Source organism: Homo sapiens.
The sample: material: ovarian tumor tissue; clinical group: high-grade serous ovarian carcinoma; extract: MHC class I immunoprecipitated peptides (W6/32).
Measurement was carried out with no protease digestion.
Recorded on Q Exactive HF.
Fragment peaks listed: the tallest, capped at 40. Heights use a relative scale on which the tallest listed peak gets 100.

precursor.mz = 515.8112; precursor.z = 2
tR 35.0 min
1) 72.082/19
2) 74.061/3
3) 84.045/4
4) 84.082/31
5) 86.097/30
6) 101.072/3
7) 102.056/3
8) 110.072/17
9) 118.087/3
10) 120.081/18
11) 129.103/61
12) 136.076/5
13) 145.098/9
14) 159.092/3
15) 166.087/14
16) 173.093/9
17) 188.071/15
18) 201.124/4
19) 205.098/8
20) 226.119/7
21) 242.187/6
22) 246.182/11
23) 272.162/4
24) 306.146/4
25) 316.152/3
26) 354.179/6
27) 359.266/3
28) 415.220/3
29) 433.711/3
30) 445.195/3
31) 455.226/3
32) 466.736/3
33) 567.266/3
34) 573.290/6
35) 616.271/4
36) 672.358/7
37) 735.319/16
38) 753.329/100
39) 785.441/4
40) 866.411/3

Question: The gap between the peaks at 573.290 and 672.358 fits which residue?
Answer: A difference of 99.068 is observed; it matches valine (V), residue mass 99.068.

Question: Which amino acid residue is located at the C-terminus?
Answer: V, valine.

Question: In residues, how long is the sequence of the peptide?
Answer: Residue count: 9.

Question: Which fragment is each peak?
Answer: 84.082 (imm(K-NH3)) | 86.097 (imm(L/I)) | 72.082 (imm(V)) | 246.182 (y2) | 672.358 (b6) | 573.290 (b5) | 785.441 (b7) | 84.045 (imm(E-H2O)) | 118.087 (y1) | 74.061 (imm(T)) | 359.266 (y3) | 102.056 (imm(E))

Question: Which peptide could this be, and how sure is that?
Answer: KETDVVLKV, probability 99%

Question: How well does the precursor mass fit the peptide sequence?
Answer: Since the calculated m/z is 515.8108, the error works out to +0.8 ppm.